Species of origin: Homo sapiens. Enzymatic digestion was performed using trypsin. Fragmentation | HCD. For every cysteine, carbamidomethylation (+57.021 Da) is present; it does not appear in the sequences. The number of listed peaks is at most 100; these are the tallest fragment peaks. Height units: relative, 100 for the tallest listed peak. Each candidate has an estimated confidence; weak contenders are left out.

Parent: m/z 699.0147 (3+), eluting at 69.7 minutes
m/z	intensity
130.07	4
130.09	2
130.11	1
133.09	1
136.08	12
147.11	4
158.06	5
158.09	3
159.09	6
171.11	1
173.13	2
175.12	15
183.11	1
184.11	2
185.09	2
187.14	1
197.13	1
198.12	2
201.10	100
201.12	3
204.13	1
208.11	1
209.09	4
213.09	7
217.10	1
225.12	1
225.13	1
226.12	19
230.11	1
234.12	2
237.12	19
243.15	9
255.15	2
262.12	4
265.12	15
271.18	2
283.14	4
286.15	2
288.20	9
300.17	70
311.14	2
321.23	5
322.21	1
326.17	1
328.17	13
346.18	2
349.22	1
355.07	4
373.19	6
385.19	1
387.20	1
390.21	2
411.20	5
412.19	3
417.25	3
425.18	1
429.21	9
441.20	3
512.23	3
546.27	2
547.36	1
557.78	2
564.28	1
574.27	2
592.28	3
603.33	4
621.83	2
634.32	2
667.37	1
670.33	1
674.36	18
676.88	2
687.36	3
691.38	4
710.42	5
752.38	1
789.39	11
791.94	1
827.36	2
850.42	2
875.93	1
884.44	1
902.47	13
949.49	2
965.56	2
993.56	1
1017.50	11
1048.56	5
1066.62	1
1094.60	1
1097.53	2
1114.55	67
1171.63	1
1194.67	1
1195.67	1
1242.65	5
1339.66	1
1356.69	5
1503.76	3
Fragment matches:
175.12: y1
288.20: y2
417.25: y3
603.33: y4
674.36: y5
789.39: y6
902.47: y7
1017.50: y8
1114.55: y9
557.78: y9++
1242.65: y10
621.83: y10++
1356.69: y11
1503.76: y12
752.38: y12++
884.44: y14++
328.17: b2
429.21: b3
592.28: b4
158.09: y1-NH3
271.18: y2-NH3
1097.53: y9-NH3
1339.66: y11-NH3
875.93: y14-NH3++
411.20: b3-H2O
574.27: b4-H2O
201.10: a1
300.17: a2
564.28: a4
173.13: int VT-CO
183.11: int VT-H2O
185.09: int PD-CO
201.12: int VT
213.09: int PD
234.12: int FN-CO
237.12: int TY-CO
243.15: int NK
262.12: int FN
265.12: int TY
283.14: int YF-CO
311.14: int YF
326.17: int PDI
390.21: int FNK
412.19: int TYF
425.18: int YFN
441.20: int PDID
512.23: int PDIDA
136.08: Imm-Y
159.09: Imm-W
Match: [+42.0106]-WVTYFNKPDIDAWELR
Confidence: high, 99%
Mods: acetylation on the N-terminus; Molecular formula: C100H139N23O27; Explained intensity: 80%